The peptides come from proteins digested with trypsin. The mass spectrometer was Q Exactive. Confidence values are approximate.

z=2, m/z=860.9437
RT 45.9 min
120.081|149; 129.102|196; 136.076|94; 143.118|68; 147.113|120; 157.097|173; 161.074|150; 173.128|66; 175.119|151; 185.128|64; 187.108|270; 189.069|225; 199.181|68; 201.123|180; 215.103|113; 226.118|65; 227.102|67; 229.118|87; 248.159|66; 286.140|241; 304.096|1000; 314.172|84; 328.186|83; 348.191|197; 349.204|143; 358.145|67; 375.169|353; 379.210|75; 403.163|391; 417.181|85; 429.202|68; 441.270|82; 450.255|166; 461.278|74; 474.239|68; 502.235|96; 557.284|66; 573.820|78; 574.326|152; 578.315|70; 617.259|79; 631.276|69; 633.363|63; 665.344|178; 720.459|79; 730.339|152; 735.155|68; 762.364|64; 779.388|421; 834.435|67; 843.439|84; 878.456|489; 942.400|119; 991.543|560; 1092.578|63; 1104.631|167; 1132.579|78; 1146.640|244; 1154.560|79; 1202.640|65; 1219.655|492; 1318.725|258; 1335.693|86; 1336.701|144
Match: no confident match